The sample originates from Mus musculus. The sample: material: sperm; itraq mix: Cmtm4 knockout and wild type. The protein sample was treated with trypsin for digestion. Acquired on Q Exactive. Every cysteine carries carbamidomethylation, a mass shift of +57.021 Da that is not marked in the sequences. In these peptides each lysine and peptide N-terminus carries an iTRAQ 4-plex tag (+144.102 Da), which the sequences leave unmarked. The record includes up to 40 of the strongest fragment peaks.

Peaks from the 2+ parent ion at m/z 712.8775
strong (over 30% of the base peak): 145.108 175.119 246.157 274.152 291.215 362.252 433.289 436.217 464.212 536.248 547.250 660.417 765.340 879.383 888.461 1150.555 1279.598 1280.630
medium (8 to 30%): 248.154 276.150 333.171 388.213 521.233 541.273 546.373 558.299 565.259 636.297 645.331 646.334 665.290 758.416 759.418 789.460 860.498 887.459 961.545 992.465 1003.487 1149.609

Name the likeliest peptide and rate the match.
MGMTAENLAAK
Match probability: 99%
Other contenders: none found

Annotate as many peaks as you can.
cleaved tag: 145.11
a1: 248.15
b1: 276.15
y1: 291.22
b2: 333.17
y2: 362.25
y3: 433.29
a3: 436.22
b3: 464.21
y4: 546.37
b4-H2O: 547.25
b4: 565.26
b5: 636.30
y5: 660.42
b6: 765.34
y6: 789.46
y7: 860.50
b7: 879.38
y8: 961.55
b8: 992.47
y10: 1149.61

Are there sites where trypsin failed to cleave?
No missed cleavages.